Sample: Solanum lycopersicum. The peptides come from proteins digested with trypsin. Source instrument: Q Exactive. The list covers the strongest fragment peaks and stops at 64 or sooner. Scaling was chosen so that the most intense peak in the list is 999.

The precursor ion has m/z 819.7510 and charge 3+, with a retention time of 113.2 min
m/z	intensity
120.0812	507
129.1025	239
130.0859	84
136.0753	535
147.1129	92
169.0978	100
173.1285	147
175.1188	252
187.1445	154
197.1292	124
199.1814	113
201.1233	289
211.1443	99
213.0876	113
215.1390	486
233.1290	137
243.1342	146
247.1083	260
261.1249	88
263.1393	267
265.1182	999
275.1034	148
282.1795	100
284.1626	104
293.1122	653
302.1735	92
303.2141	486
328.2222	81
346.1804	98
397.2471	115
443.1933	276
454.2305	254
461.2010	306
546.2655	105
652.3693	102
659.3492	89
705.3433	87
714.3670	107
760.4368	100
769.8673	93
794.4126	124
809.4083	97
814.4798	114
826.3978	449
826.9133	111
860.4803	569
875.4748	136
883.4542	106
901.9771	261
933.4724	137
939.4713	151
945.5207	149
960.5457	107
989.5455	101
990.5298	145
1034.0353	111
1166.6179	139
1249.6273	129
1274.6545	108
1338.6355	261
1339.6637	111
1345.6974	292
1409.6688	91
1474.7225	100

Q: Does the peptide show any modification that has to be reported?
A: Yes, the peptide bears oxidation on M17.

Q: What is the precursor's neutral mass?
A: That works out to 2456.231 Da: (m/z − 1.00728) × 3.

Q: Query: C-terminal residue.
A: R (arginine).

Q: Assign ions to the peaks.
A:
ion	m/z
y1	175.1188
y2	303.2141
y6	826.3978
y7	939.4713
y11	1338.6355
y12	1409.6688
y12^2+	705.3433
y13^2+	769.8673
y16^2+	933.4724
b2	293.1122
y7-64	875.4748
y11-64	1274.6545
y13-64	1474.7225
b2-18	275.1034
b4-18	461.2010
a2	265.1182
SI-28 internal	173.1285
IT-28 internal	187.1445
IT-18 internal	197.1292
SI internal	201.1233
IT internal	215.1390
LE internal	243.1342
YV internal	263.1393
SIT-18 internal	284.1626
SIT internal	302.1735
ITL internal	328.2222
Imm-F	120.0812
Imm-Y	136.0753

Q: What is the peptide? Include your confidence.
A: EYVSITLLEAGDNILNM[+15.9949]FDKR
Match confidence: 99%
Other candidates: none in contention